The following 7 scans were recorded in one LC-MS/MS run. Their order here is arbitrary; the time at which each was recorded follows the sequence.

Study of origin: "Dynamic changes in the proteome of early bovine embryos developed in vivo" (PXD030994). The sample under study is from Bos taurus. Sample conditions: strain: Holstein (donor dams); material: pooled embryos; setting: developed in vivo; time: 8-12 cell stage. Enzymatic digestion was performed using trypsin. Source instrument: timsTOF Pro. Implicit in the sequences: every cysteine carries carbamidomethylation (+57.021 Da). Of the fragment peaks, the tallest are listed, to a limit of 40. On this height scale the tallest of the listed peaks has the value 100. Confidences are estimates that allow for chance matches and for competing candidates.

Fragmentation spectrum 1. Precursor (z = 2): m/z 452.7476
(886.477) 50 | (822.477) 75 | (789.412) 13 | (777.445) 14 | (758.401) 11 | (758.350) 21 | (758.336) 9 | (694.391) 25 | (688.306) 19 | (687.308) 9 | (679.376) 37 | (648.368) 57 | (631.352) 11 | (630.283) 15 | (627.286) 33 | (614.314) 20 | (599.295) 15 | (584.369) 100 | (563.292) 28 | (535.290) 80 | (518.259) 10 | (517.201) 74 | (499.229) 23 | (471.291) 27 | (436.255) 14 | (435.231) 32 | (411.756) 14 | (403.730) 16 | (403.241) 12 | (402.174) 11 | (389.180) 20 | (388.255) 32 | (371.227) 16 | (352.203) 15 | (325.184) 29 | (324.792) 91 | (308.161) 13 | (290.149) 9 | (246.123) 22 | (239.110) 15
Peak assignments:
y3 +QLK: 388.255
y4 +M[+15.9949]: 535.290
y5 +I: 648.368
b6: 758.401
y3-17: 371.227
y4-64: 471.291
y4-17: 518.259
y5-17: 631.352
b2-18: 239.110
b3-18: 352.203
b4-18: 499.229
b5-18: 627.286
b6-64: 694.391
Candidate: QQIM[+15.9949]QLK - 0.98
Recorded at 8.6 min

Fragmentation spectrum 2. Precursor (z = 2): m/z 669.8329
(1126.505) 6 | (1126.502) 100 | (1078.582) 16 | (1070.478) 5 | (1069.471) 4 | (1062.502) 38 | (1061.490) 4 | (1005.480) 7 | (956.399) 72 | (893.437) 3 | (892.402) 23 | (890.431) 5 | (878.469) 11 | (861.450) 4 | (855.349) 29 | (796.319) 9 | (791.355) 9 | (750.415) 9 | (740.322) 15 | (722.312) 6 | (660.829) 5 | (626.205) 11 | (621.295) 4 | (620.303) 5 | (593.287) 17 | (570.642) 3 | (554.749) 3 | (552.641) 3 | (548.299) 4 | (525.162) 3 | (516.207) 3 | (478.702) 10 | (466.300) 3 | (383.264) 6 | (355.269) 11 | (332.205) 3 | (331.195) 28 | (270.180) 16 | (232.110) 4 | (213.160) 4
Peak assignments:
y3 +PSK: 331.195
y5 +FD: 593.287
y6 +M[+15.9949]: 740.322
y7 +D: 855.349
y8 +T: 956.399
y8^2: 478.702
y9 +I: 1069.471
y10 +G: 1126.505
y11^2 +L: 620.303
b2 +VL: 213.160
b3 +G: 270.180
b4 +I: 383.264
b8: 893.437
y6-18: 722.312
y7-64: 791.355
y8-64: 892.402
y9-64: 1005.480
y10-64: 1062.502
y10-18^2: 554.749
b5-18: 466.300
a4: 355.269
precursor-18^2: 660.829
internal DM[+15.9949]FD: 525.162
Candidate: VLGITDM[+15.9949]FDPSK - 0.99
Recorded at 60.9 min

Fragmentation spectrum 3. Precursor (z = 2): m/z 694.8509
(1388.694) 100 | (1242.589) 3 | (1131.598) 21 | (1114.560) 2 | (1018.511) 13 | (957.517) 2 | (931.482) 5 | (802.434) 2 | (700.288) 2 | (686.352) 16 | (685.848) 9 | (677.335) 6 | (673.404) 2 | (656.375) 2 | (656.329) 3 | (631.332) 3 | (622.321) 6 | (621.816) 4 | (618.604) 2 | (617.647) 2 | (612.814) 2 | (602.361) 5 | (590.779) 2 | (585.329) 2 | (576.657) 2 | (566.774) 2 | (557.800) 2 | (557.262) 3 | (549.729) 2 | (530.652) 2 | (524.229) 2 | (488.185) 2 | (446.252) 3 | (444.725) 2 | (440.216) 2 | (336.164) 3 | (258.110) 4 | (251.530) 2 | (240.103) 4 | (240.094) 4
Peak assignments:
y5: 602.361
y6 +A: 673.404
y7 +E: 802.434
y8 +E: 931.482
y9 +S: 1018.511
y10 +L: 1131.598
b2 +EQ: 258.110
b11: 1242.589
y5-17: 585.329
y6-17: 656.375
y10-17: 1114.560
y10-17^2: 557.800
y11-17^2: 621.816
b2-18: 240.094
b4-18: 440.216
precursor-18^2: 685.848
precursor-17^2: 686.352
precursor: 1388.694
Candidate: EQLSEEAREGIK - 0.99
Recorded at 19.4 min

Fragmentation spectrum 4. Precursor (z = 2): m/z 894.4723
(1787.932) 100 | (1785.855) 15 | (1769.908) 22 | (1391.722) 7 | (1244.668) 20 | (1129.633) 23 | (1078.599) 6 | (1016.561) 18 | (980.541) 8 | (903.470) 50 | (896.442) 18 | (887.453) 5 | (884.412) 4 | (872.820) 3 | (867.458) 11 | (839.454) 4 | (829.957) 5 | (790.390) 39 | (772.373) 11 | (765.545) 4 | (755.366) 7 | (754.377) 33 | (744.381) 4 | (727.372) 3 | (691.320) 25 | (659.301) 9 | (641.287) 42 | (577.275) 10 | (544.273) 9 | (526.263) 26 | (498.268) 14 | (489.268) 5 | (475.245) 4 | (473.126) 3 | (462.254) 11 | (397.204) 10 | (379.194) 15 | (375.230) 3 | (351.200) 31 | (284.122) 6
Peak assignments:
y3 +LDK: 375.230
y4 +S: 462.254
y5 +D: 577.275
y6 +N: 691.320
y7 +V: 790.390
y8 +I: 903.470
y9 +I: 1016.561
y10 +L: 1129.633
y11 +D: 1244.668
y12 +F: 1391.722
y15^2 +PGL: 829.957
b3 +EPG: 284.122
b4 +L: 397.204
b5 +F: 544.273
b6 +D: 659.301
b7 +L: 772.373
b4-18: 379.194
b5-18: 526.263
b6-18: 641.287
b7-18: 754.377
b8-18: 867.458
b9-18: 980.541
precursor: 1787.932
internal LFDL: 489.268
Candidate: EPGLFDLIIVNDSLDK - 0.99
Recorded at 95.3 min

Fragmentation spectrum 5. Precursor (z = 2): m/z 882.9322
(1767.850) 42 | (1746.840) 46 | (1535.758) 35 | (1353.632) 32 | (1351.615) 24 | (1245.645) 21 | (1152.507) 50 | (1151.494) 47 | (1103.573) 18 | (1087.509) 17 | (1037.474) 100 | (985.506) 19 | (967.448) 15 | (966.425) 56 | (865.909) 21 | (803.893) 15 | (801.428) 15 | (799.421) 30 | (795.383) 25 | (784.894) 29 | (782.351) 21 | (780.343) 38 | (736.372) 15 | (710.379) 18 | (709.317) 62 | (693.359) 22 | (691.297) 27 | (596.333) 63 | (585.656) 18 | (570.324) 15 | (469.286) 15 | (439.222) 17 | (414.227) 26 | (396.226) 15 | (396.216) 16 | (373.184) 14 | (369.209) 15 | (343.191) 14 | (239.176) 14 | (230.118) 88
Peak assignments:
y6: 709.317
y7 +A: 780.343
y8 +W: 966.425
y9 +A: 1037.474
y10 +N: 1151.494
y12 +TV: 1351.615
y14 +LA: 1535.758
y15^2 +A: 803.893
b3 +SAA: 230.118
b4 +L: 343.191
b5 +A: 414.227
b9: 799.421
b10 +W: 985.506
y6-18: 691.297
y10-64: 1087.509
y15-17^2: 795.383
b5-18: 396.226
b7-18: 596.333
b8-18: 710.379
y10 13C: 1152.507
Candidate: SAALATVNAWAEQTGM[+15.9949]K - 0.99
Recorded at 57.1 min

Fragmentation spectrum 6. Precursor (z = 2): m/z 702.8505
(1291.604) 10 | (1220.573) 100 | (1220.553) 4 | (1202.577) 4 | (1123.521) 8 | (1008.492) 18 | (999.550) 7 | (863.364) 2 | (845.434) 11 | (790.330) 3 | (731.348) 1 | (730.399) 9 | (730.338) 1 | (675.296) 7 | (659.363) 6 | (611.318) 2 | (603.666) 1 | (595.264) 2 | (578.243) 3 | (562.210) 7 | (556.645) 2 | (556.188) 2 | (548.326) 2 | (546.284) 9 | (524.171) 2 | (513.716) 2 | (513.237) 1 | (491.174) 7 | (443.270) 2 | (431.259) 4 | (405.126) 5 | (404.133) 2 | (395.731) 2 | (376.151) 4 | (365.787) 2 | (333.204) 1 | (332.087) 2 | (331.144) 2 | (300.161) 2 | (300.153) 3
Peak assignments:
y4: 431.259
y5 +D: 546.284
y6 +L: 659.363
y7 +A: 730.399
y8 +D: 845.434
y9 +Y: 1008.492
y10 +D: 1123.521
y11 +P: 1220.573
y12 +A: 1291.604
b6: 675.296
y11-18: 1202.577
internal DAL: 300.153
internal PDY: 376.151
internal PDYD: 491.174
internal PDYDA: 562.210
Candidate: LAPDYDALDVANK - 0.99
Recorded at 52.0 min

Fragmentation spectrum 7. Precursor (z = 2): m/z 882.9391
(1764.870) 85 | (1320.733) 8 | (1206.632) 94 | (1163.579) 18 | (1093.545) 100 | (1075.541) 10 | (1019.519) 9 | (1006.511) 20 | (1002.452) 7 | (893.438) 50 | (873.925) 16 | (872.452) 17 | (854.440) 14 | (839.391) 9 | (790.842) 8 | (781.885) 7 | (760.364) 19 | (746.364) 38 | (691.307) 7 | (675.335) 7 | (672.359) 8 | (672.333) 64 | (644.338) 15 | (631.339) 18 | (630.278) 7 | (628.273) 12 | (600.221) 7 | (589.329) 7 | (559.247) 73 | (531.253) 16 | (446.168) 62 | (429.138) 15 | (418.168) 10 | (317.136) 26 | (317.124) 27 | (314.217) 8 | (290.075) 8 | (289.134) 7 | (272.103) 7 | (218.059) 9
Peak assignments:
y6: 631.339
y7 +D: 746.364
y8 +F: 893.438
y9 +L: 1006.511
y10 +S: 1093.545
y11 +L: 1206.632
b2 +CG: 218.059
b3 +V: 317.124
b4 +E: 446.168
b5 +I: 559.247
b6 +L: 672.333
b8 +SL: 872.452
b9 +F: 1019.519
y10-18: 1075.541
b8-18: 854.440
a3: 289.134
a5: 531.253
a6: 644.338
precursor: 1764.870
Candidate: CGVEILSLFDAENLGK - 0.99
Recorded at 92.2 min